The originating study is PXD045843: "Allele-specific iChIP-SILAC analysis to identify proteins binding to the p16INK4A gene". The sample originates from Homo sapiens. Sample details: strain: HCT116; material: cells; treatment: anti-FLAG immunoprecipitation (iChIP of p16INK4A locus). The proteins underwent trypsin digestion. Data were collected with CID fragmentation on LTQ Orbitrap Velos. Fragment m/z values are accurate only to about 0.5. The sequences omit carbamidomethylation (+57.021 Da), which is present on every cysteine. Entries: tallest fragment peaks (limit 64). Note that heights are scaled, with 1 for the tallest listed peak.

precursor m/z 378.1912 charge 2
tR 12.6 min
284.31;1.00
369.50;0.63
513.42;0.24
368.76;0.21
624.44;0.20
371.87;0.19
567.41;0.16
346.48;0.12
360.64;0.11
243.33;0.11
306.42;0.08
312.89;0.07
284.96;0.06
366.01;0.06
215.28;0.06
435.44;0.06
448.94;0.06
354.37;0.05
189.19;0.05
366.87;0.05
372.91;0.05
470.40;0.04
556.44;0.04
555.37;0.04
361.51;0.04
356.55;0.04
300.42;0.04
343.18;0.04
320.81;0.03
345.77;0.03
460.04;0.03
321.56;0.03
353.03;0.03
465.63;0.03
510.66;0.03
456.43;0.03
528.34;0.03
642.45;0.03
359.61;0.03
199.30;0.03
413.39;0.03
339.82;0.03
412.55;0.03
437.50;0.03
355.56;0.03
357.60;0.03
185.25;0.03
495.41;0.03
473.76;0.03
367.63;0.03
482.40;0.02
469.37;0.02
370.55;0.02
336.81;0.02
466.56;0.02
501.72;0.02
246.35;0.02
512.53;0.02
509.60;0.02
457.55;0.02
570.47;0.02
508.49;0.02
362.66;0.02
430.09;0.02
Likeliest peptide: MGPGIDR[Label:13C(6)15N(4)]
Probability: 99%
Other possibilities: none found
Modifications: a heavy SILAC label on R7; Calculated mass: 754.3671 Da; Share of listed intensity explained: 46%; Backbone bonds with an ion: 6 of 6; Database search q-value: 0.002; Organism: Homo sapiens
Interpreted peaks: 185.25 = y1 | 413.39 = y3 | 470.40 = y4 | 567.41 = y5 | 284.31 = y5(2+) | 624.44 = y6 | 189.19 = b2 | 343.18 = b4 | 456.43 = b5 | 369.50 = precursor-H2O(2+)